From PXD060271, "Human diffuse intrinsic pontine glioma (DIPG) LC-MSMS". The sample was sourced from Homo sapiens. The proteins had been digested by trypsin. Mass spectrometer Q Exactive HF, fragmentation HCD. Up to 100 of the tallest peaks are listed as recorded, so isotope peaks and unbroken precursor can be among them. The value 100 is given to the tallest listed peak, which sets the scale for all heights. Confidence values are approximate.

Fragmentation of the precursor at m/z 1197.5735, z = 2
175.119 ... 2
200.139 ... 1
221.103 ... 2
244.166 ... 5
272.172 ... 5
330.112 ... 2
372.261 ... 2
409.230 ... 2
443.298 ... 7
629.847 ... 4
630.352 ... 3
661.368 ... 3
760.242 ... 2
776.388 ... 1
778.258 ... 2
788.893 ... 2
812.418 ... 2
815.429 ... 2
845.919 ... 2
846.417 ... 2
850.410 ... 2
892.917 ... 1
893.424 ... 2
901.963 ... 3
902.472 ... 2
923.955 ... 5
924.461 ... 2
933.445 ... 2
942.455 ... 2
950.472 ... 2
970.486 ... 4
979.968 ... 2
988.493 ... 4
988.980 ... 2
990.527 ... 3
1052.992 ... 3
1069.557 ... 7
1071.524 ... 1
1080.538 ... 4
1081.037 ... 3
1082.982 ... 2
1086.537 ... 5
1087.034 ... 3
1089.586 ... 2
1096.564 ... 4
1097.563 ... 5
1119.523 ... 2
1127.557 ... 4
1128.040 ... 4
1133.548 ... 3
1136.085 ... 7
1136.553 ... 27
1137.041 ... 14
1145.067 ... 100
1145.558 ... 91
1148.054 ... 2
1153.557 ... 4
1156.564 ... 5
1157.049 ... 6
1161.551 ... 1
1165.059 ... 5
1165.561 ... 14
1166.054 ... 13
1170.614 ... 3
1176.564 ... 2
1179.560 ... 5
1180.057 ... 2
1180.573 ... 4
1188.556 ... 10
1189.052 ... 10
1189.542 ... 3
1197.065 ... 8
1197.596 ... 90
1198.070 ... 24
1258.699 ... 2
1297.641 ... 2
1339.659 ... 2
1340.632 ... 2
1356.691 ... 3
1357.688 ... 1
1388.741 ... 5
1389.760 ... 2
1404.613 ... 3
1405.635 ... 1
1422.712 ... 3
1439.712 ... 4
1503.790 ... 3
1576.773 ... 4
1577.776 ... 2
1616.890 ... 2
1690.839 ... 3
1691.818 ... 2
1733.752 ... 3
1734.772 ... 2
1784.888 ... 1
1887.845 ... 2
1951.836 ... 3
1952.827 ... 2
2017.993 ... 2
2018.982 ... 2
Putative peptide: EAM[Oxidation]EDGEIDGNKVTLDW[Dioxidation]AKPK
Estimated probability: 90%
Could also be: nothing close
Mods: oxidation on M3 and dioxidation on W17
Elemental formula: C101H160N26O39S
Mass error: +11.2 ppm
Share of listed intensity explained: 16%
Bond coverage: 11 of 20
Protein: Nucleolin (NCL, P19338)
Protein positions: 628-648
Protein's organism: Homo sapiens
Observed mass: 2393.132 Da
Residues the ladder does not order: E1-D5, G6-E7, G10-K12, T14-L15, P20-K21
Fragment ions: 244.166 (y2); 330.112 (b3-H2O); 372.261 (y3); 443.298 (y4); 661.368 (y5); 760.242 (b7-H2O); 776.388 (y6); 778.258 (b7); 901.963 (y16 2+); 902.472 (y16 2+ iso1); 950.472 (y17-H2O 2+); 990.527 (y8); 1089.586 (y9); 1165.561 (parent-CH4SO 2+); 1166.054 (parent-CH4SO 2+ iso1); 1188.556 (parent-H2O 2+); 1189.052 (parent-H2O 2+ iso1); 1388.741 (y12); 1404.613 (b13); 1503.790 (y13); 1616.890 (y14); 1733.752 (b16); 1784.888 (y16-H2O); 1951.836 (b17); 1952.827 (b17 iso1)